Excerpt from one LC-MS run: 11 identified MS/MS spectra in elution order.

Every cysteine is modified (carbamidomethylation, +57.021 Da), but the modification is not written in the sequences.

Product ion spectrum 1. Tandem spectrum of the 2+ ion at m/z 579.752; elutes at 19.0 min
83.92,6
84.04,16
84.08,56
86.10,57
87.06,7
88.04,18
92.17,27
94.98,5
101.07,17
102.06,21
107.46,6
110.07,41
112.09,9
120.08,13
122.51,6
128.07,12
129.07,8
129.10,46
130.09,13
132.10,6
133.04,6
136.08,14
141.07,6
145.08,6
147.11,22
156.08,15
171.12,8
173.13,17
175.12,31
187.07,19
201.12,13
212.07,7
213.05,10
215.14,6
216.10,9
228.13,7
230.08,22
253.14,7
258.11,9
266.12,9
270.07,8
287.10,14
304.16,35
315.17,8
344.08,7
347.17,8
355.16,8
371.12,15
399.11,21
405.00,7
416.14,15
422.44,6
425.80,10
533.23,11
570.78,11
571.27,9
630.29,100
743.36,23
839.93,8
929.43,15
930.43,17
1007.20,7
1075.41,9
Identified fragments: 175.12 is y1 +R, 304.16 is y2 +E, 533.23 is y4 +ND, 630.29 is y5 +P, 743.36 is y6 +L, 929.43 is y8 +GE, 230.08 is b2 +DN, 287.10 is b3 +G, 416.14 is b4 +E, 212.07 is b2-H2O, 213.05 is b2-NH3, 270.07 is b3-NH3, 399.11 is b4-NH3, 88.04 is a1, 84.04 is imm E-H2O, 86.10 is imm L/I, 87.06 is imm N, 102.06 is imm E, 112.09 is imm R-NH3, 930.43 is y8 isotope
Candidates: {"DNGELPNDER": "high, 99%"}
Calculated monoisotopic mass: 1157.4949 Da; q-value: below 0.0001; Protein match: Neuronal cell adhesion molecule (Nrcam, Q810U4); Protein's organism: Mus musculus; Order not fixed by the main ion series: D1-N2, N7-D8

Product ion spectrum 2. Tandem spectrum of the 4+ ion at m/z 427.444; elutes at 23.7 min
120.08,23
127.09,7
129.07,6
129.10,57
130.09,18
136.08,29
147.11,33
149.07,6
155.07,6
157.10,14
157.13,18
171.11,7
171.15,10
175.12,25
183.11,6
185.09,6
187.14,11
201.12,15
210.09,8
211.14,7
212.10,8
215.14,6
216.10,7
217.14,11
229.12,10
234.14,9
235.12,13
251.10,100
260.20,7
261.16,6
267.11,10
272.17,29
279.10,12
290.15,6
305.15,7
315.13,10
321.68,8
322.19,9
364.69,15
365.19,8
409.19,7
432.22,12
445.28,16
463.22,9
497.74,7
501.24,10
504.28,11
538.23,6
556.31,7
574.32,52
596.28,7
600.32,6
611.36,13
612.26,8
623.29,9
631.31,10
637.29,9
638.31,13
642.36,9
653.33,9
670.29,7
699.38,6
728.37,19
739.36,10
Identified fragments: 147.11 is y1 +K, 234.14 is y2 +S, 631.31 is y5 +PYH, 728.37 is y6 +P, 364.69 is y6 2+, 497.74 is y8 2+ +HE, 638.31 is y11 2+ +PSP, 129.10 is y1-H2O, 130.09 is y1-NH3, 136.08 is imm Y
Candidates: {"DGMQPSPHEPPYHSK": "fairly high, 90%"}
Calculated monoisotopic mass: 1705.7519 Da; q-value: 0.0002; Protein match: SH3-containing GRB2-like protein 3-interacting protein 1 (Sgip1, Q8VD37); Protein's organism: Mus musculus; Order not fixed by the main ion series: D1-Q4, P5-P7, H8-E9, P11-H13

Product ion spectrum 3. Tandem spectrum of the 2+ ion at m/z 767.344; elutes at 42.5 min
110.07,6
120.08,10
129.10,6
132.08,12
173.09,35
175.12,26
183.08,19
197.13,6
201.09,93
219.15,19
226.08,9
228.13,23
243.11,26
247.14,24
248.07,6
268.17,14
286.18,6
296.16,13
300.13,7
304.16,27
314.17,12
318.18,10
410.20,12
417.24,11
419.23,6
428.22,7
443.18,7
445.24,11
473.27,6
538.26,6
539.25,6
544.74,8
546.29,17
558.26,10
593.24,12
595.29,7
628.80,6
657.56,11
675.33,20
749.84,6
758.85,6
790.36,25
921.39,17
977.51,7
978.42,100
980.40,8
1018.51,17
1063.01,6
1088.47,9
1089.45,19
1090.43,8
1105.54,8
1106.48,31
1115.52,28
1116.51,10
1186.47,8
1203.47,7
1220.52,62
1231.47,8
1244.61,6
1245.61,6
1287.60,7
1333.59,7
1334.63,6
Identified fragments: 175.12 is y1 +R, 304.16 is y2 +E, 417.24 is y3 +L, 546.29 is y4 +E, 675.33 is y5 +E, 790.36 is y6 +D, 921.39 is y7 +M, 978.42 is y8 +G, 1106.48 is y9 +Q, 1220.52 is y10 +N, 1333.59 is y11 +I, 201.09 is b2 +EA, 314.17 is b3 +I, 428.22 is b4 +N, 1088.47 is y9-H2O, 1089.45 is y9-NH3, 544.74 is y9-H2O 2+, 183.08 is b2-H2O, 296.16 is b3-H2O, 410.20 is b4-H2O, 538.26 is b5-H2O, 539.25 is b5-NH3, 595.29 is b6-H2O, 173.09 is a2, 286.18 is a3, 228.13 is internal IN, 243.11 is internal NQ, 300.13 is internal NQG
Candidates: {"EAINQGMDEELER": "high, 99%"}
Calculated monoisotopic mass: 1532.6777 Da; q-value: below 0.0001; Protein match: Pyruvate dehydrogenase E1 component subunit beta, mitochondrial (Pdhb, Q9D051); Protein's organism: Mus musculus; Order not fixed by the main ion series: E1-A2

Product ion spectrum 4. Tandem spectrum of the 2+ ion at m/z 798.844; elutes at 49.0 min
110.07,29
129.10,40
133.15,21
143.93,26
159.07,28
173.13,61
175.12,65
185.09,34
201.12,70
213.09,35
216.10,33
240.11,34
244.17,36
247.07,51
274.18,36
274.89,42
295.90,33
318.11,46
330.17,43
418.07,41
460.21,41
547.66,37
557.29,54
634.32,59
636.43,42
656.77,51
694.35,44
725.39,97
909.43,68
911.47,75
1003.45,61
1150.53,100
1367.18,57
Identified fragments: 175.12 is y1 +R, 274.18 is y2 +V, 694.35 is y6, 1003.45 is y9 +GHD, 1150.53 is y10 +F, 247.07 is b2 +MD, 318.11 is b3 +A, 110.07 is imm H
Candidates: {"MDAEFGHDSGFEVR": "high, 99%"}
Calculated monoisotopic mass: 1595.6675 Da; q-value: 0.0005; Protein match: Amyloid-beta precursor protein (App, P12023); Protein's organism: Mus musculus; Order not fixed by the main ion series: M1-D2, G6-D8, S9-E12

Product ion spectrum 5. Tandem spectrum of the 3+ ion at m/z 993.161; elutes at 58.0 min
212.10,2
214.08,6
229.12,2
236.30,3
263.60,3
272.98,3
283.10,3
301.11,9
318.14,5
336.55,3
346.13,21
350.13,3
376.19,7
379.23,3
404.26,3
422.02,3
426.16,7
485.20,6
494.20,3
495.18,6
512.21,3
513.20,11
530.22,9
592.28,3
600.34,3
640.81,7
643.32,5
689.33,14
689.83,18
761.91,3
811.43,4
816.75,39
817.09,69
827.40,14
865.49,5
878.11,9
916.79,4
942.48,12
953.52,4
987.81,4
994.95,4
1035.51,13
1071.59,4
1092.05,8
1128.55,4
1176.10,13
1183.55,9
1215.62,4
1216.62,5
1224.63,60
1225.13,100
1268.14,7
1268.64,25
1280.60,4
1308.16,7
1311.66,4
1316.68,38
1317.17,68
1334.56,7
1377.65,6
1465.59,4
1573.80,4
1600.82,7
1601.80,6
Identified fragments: 643.32 is y7, 827.40 is y9 +PS, 1183.55 is y12 +PCV, 592.28 is y12 2+, 1280.60 is y13 +P, 640.81 is y13 2+, 1377.65 is y14 +P, 689.33 is y14 2+, 1573.80 is y16 +PV, 942.48 is y19 2+ +GPR, 1035.51 is y21 2+ +GE, 1092.05 is y22 2+ +L, 1176.10 is y24 2+ +PA, 1224.63 is y25 2+ +P, 1268.14 is y26 2+ +S, 1316.68 is y27 2+ +P, 346.13 is b4, 530.22 is b6 +PS, 1600.82 is b17, 1215.62 is y25-H2O 2+, 1308.16 is y27-NH3 2+, 214.08 is b3-H2O, 426.16 is b5-NH3, 512.21 is b6-H2O, 513.20 is b6-NH3, 318.14 is a4, 379.23 is internal PPAL, 689.83 is y14 2+ isotope, 1225.13 is y25 2+ isotope, 1317.17 is y27 2+ isotope
Candidates: {"SSGNPSPPALGEGPRPVPPPCVPSGGGAPER": "fairly high, 90%"}
Calculated monoisotopic mass: 2976.4512 Da; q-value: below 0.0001; Protein match: Tetratricopeptide repeat protein 9A (Ttc9, Q3V038); Protein's organism: Mus musculus; Order not fixed by the main ion series: S1-N4, P8-A9, G11-E12, G13-R15, P16-V17, P20-V22, P23-S24, G25-R31

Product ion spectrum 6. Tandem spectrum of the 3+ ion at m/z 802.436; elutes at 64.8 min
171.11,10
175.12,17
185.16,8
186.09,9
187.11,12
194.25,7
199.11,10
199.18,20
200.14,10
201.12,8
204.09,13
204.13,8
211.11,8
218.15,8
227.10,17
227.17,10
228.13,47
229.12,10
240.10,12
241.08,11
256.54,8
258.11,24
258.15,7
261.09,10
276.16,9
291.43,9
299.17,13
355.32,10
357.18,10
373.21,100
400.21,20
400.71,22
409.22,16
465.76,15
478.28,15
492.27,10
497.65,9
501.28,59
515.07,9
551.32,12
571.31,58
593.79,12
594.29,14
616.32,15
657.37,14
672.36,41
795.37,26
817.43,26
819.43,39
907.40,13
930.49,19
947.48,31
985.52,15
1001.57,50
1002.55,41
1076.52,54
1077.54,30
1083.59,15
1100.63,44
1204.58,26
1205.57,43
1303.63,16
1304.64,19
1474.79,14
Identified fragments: 276.16 is y2 +EK, 373.21 is y3 +P, 187.11 is y3 2+, 571.31 is y5 +PT, 672.36 is y6 +T, 819.43 is y7 +F, 947.48 is y8 +Q, 1076.52 is y9 +E, 1204.58 is y10 +Q, 1303.63 is y11 +V, 211.11 is b2 +(pyro)-QV, 258.15 is y2-H2O, 229.12 is y4-NH3 2+, 593.79 is y10-H2O 2+, 594.29 is y10-NH3 2+, 357.18 is internal VQE, 1304.64 is y11 isotope
Candidates: {"(pyro)-QVIRPNQIAVVQEQFTPTPEK": "high, 99%"}
Calculated monoisotopic mass: 2404.2751 Da; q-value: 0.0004; Protein match: HpcH/HpaI aldolase/citrate lyase domain-containing protein (Q9DCJ6); Protein's organism: Mus musculus; Order not fixed by the main ion series: Q1-V2, I3-V10, P17-T18, E20-K21

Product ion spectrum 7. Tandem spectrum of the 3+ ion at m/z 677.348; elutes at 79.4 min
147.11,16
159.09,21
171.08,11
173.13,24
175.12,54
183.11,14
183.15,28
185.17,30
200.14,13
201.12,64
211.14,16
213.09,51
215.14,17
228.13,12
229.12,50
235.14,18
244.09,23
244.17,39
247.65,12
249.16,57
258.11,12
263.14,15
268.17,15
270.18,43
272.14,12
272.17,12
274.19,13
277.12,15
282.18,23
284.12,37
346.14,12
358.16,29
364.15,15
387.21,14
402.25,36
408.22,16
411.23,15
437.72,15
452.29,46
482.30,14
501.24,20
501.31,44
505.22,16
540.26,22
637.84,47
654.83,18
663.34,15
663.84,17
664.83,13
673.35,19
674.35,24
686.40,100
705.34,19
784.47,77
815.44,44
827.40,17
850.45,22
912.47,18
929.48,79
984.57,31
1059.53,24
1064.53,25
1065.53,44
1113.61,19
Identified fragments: 175.12 is y1 +R, 274.19 is y2 +V, 402.25 is y3 +Q, 501.31 is y4 +V, 686.40 is y6 +GQ, 815.44 is y7 +E, 408.22 is y7 2+, 929.48 is y8 +N, 1113.61 is y10 +AL, 663.34 is y12 2+ +PD, 229.12 is b2 +VE, 358.16 is b3 +E, 505.22 is b4 +F, 705.34 is b6 +SL, 654.83 is y12-NH3 2+, 201.12 is a2, 284.12 is internal PDA, 346.14 is internal EFS-H2O, 364.15 is internal EFS, 663.84 is y12 2+ isotope
Candidates: {"VEEFSLPDALNEGQVQVR": "high, 99%"}
Calculated monoisotopic mass: 2029.0116 Da; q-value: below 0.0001; Protein match: Prostaglandin reductase 2 (Ptgr2, Q8VDQ1); Protein's organism: Mus musculus; Order not fixed by the main ion series: V1-E2, S5-L6, P7-D8, A9-L10, G13-Q14

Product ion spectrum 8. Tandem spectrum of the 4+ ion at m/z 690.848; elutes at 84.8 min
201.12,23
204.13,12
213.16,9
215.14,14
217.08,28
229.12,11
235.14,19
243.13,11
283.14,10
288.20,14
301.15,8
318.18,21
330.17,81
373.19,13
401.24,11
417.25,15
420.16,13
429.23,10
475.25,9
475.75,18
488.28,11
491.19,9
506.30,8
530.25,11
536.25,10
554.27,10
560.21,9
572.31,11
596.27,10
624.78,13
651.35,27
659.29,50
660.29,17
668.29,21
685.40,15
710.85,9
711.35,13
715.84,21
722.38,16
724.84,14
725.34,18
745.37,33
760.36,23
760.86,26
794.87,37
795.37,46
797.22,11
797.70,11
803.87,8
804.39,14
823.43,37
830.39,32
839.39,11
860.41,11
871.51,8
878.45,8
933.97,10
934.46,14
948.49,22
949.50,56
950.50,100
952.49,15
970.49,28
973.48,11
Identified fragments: 204.13 is y2 +GK, 318.18 is y3 +N, 417.25 is y4 +V, 488.28 is y5 +A, 651.35 is y6 +Y, 722.38 is y7 +A, 823.43 is y8 +T, 970.49 is y9 +F, 596.27 is b10 2+, 624.78 is b11 2+ +G, 668.29 is b12 2+ +S, 724.84 is b13 2+ +L, 760.36 is b14 2+ +A, 803.87 is b15 2+ +S, 536.25 is b15 3+, 839.39 is b16 2+ +A, 301.15 is y3-NH3, 952.49 is y9-H2O, 659.29 is b12-H2O 2+, 715.84 is b13-H2O 2+, 794.87 is b15-H2O 2+, 830.39 is b16-H2O 2+, 725.34 is b13 2+ isotope, 760.86 is b14 2+ isotope, 795.37 is b15-H2O 2+ isotope
Candidates: {"M(ox)THHHPTGYLGSLASALFTAYAVNGK": "high, 98%"}
Calculated monoisotopic mass: 2759.3490 Da; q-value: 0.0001; Protein match: ADP-ribosylhydrolase ARH1 (Adprh, P54923); Protein's organism: Mus musculus; Order not fixed by the main ion series: M1-L10, G25-K26

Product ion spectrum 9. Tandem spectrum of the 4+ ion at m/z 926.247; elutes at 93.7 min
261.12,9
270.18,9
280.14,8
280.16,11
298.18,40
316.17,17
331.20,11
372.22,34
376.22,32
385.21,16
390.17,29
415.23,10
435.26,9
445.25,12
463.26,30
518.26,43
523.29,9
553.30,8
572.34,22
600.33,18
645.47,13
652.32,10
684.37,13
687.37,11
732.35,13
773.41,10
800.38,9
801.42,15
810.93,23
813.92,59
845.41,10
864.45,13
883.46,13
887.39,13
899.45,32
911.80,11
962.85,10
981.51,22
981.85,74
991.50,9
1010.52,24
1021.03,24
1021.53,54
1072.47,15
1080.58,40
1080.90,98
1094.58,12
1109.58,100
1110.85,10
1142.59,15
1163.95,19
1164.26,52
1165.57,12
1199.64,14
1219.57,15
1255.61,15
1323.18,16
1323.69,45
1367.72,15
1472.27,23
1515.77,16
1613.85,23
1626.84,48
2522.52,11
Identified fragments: 372.22 is y3 +PQK, 572.34 is y5 +IS, 687.37 is y6 +D, 899.45 is y8 +PD, 1109.58 is y10 +PL, 1626.84 is y14, 813.92 is y14 2+, 1021.03 is y18 2+, 1323.18 is y24 2+, 981.51 is y27 3+ +PLS, 1010.52 is y28 3+ +S, 376.22 is b3 +VLY, 463.26 is b4 +S, 445.25 is b4-H2O, 1613.85 is b30-NH3 2+, 435.26 is a4, 280.16 is internal SPI-H2O, 298.18 is internal SPI, 316.17 is internal PAF, 385.21 is internal SPIS, 390.17 is internal PYE, 518.26 is internal PYEK, 981.85 is y27 3+ isotope, 1021.53 is y18 2+ isotope, 1323.69 is y24 2+ isotope
Candidates: {"VLYSPISPLSPGHALEPAFVPYEKPLPDDISPQK": "fairly high, 90%"}
Calculated monoisotopic mass: 3700.9393 Da; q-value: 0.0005; Protein match: Protein piccolo (Pclo, Q9QYX7); Protein's organism: Mus musculus; Order not fixed by the main ion series: V1-Y3, P5-I6, P8-S10, P11-E16, P17-V20, P21-K24, P25-L26, P27-D28, I30-S31, P32-K34

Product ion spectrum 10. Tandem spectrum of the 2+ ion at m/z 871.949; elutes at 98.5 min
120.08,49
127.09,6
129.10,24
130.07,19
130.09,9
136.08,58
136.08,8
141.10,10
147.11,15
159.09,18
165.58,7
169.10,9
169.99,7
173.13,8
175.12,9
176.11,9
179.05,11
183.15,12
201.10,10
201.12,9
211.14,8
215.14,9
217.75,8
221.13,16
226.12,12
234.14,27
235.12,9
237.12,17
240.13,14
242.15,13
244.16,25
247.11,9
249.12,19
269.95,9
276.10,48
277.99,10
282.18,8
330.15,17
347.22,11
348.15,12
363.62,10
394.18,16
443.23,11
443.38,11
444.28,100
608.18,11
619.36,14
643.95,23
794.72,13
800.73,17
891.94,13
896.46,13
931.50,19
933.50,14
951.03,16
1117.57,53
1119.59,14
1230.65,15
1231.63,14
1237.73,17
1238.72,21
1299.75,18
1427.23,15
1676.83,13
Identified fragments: 147.11 is y1 +K, 234.14 is y2 +S, 347.22 is y3 +L, 444.28 is y4 +P, 931.50 is y8, 1117.57 is y10 +GE, 1230.65 is y11 +L, 249.12 is b2 +FT, 129.10 is y1-H2O, 130.09 is y1-NH3, 394.18 is b3-H2O, 221.13 is a2, 120.08 is imm F, 136.08 is imm Y, 159.09 is imm W
Candidates: {"FTYTLGEGMWLPLSK": "high, 99%"}
Calculated monoisotopic mass: 1741.8749 Da; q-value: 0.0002; Protein match: Astrotactin-1 (Astn1, Q61137); Protein's organism: Mus musculus; Order not fixed by the main ion series: F1-T2, Y3-T4, G6-E7, G8-L11

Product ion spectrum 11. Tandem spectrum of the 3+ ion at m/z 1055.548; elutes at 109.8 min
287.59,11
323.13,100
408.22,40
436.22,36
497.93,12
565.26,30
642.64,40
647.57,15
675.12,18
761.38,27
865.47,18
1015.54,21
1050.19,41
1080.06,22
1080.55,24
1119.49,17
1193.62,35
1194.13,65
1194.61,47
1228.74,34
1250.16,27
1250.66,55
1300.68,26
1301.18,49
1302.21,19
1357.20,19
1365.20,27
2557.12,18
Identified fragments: 1228.74 is y11, 1015.54 is y17 2+, 1080.06 is y18 2+ +E, 1193.62 is y20 2+ +NL, 1250.16 is y21 2+ +I, 1300.68 is y22 2+ +T, 1365.20 is y23 2+ +E, 323.13 is b3 +(pyro)-QPN, 436.22 is b4 +L, 565.26 is b5 +E, 761.38 is b7-H2O, 408.22 is a4, 1250.66 is y21 2+ isotope, 1301.18 is y22 2+ isotope
Candidates: {"(pyro)-QPNLETINLEWDHPEHPNGILIGYILR": "fairly high, 90%"}
Calculated monoisotopic mass: 3163.6091 Da; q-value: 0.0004; Protein match: Neurofascin (Nfasc, Q810U3); Protein's organism: Mus musculus; Order not fixed by the main ion series: Q1-N3, N8-L9, W11-H16, P17-R27

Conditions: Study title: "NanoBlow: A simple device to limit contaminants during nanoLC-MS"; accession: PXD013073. Organism of origin: Mus musculus. Experimental condition: material: brain tryptic digest; dose: 100 ng peptide injected. Cleavage enzyme: trypsin. Peptides were fragmented with HCD and the spectra were recorded on Q Exactive.